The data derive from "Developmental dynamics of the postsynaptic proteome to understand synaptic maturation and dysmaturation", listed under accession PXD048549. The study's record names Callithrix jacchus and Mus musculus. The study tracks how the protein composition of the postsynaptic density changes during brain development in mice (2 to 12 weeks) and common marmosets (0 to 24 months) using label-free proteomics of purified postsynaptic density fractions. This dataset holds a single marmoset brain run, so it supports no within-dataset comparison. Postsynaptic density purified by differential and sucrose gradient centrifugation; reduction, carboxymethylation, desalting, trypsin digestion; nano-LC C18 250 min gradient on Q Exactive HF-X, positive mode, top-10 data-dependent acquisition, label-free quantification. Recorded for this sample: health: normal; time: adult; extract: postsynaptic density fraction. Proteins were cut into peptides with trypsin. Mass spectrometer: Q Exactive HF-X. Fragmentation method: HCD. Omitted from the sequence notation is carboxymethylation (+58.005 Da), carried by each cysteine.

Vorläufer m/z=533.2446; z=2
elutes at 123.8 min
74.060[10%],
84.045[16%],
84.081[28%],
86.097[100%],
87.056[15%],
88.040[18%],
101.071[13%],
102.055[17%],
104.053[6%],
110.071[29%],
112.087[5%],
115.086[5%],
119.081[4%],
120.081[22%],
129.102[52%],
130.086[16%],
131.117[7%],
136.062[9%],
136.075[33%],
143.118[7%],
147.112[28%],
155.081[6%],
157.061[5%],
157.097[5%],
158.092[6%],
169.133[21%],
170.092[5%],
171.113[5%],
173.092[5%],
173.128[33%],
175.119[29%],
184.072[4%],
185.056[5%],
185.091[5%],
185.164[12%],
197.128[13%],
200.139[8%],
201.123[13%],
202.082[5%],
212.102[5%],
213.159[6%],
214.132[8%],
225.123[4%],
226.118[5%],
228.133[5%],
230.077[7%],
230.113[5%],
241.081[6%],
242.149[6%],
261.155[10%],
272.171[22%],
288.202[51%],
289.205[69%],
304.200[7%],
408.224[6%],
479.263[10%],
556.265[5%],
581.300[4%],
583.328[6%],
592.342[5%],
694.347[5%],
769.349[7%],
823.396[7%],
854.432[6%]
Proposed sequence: NDDELAFNK (strong)
Calculated mass: 1064.4775 Da; Bonds covered: 6 of 8; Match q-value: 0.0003; Protein match: Intersectin-1 (ITSN1, F7HDH2); Residues: 1170-1178; Species: Callithrix jacchus; Measured neutral mass: 1064.475 Da; Specificity: one end was not made by the enzyme; Order taken from the database: N1-D2, D3-E4
Peak assignments:
  84.045 imm. E-H2O
  84.081 imm. K-NH3
  86.097 imm. L/I
  87.056 a(1)
  88.040 imm. D
  102.055 imm. E
  120.081 imm. F
  129.102 y(1)-H2O
  130.086 y(1)-NH3
  147.112 y(1)
  202.082 a(2)
  230.077 b(2)
  261.155 y(2)
  408.224 y(3)
  479.263 y(4)
  592.342 y(5)